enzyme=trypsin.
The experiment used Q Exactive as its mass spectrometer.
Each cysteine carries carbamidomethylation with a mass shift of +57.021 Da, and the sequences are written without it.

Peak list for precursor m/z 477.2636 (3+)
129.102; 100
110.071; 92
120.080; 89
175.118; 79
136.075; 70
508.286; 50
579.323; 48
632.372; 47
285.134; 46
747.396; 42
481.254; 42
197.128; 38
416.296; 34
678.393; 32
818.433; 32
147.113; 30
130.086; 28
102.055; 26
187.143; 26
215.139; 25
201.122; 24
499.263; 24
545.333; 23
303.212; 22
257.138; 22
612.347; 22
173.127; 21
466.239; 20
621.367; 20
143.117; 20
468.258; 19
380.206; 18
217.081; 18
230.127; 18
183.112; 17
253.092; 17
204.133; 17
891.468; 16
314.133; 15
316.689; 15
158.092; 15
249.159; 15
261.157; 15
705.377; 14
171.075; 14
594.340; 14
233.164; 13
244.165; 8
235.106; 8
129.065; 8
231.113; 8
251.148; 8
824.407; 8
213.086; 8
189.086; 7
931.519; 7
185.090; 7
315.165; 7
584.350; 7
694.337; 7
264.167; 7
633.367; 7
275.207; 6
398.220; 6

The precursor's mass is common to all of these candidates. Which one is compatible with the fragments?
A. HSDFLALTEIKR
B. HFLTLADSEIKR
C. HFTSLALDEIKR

Choice B (HFLTLADSEIKR).

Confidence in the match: very strong
Peaks accounted for: 175.118 (y1); 303.212 (y2); 416.296 (y3); 545.333 (y4); 632.372 (y5); 316.689 (y5^2); 747.396 (y6); 818.433 (y7); 931.519 (y8); 285.134 (b2); 398.220 (b3); 499.263 (b4); 612.347 (b5); 158.092 (y1-NH3); 264.167 (y4-H2O^2); 380.206 (b3-H2O); 481.254 (b4-H2O); 594.340 (b5-H2O); 257.138 (a2); 584.350 (a5); 187.143 (internal LT-CO); 189.086 (internal SE-CO); 197.128 (internal LT-H2O); 215.139 (internal LT); 217.081 (internal SE); 233.164 (internal FL-CO); 261.157 (internal FL); 102.055 (imm E); 110.071 (imm H); 120.080 (imm F)